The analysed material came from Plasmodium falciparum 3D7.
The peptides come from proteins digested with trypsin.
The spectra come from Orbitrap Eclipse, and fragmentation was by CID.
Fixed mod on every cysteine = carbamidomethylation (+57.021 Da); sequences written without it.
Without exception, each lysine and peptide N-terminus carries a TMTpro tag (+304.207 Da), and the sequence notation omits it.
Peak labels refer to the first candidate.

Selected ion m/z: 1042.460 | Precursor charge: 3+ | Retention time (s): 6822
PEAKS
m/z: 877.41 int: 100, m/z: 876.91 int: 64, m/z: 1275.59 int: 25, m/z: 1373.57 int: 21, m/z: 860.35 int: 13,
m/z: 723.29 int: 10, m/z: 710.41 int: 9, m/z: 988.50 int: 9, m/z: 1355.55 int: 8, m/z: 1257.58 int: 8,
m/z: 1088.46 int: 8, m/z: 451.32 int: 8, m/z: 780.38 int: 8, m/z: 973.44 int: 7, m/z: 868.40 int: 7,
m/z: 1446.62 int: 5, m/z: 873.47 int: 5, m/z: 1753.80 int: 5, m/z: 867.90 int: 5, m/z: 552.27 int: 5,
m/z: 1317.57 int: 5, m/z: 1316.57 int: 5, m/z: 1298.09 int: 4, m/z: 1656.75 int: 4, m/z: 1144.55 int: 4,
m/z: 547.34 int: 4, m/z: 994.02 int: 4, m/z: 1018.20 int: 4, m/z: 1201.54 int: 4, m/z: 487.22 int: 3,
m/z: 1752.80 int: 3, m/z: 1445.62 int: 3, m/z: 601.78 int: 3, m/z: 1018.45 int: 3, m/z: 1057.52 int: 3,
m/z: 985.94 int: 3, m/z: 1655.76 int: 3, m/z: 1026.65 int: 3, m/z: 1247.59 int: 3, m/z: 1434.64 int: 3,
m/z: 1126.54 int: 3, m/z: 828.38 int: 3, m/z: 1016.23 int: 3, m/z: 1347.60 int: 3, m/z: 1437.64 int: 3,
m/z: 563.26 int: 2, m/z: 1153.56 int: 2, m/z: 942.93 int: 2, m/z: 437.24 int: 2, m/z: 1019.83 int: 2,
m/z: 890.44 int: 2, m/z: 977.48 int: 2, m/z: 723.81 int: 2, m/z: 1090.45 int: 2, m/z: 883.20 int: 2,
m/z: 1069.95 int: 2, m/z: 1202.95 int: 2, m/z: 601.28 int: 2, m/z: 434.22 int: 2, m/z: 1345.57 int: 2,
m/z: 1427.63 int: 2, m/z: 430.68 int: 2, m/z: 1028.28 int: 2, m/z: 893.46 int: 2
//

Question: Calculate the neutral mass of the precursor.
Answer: From (m/z − 1.00728) × 3 we get 3124.358 Da.

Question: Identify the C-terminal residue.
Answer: That is arginine (R).

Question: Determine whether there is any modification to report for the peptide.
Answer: Yes, the peptide bears phosphorylation on S6.

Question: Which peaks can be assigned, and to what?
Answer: 434.22 is y3; 563.26 is y4; 723.29 is y5; 860.35 is y6; 430.68 is y6++; 973.44 is y7; 487.22 is y7++; 1088.46 is y8; 1201.54 is y9; 601.28 is y9++; 1316.57 is y10; 1445.62 is y11; 1655.76 is y13; 828.38 is y13++; 1752.80 is y14; 876.91 is y14++; 985.94 is y16++; 547.34 is b2; 710.41 is b3; 873.47 is b4; 988.50 is b5; 1373.57 is b8; 867.90 is y14-H2O++; 868.40 is y14-NH3++; 1057.52 is b6-H3PO4; 1144.55 is b7-H3PO4; 1275.59 is b8-H3PO4; 1355.55 is b8-H2O; 1345.57 is a8; 437.24 is internal PPIE; 552.27 is internal PPIED; 877.41 is y14++ isotope; 1317.57 is y10 isotope; 1446.62 is y11 isotope; 1656.75 is y13 isotope; 1753.80 is y14 isotope

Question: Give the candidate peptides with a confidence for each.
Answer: EIYYDS(ph)SMPPIEDIDIHCEVCR
Est. probability: 95%
Runners-up: none

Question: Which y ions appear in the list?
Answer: y3, y4, y5, y6, y7, y8, y9, y10, y11, y13, y14 and y16.

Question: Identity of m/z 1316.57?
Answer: Identity of m/z 1316.57: y10 - the last 10 residues (DIDIHCEVCR), charge 1+.

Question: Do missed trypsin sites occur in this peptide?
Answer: Count: 0.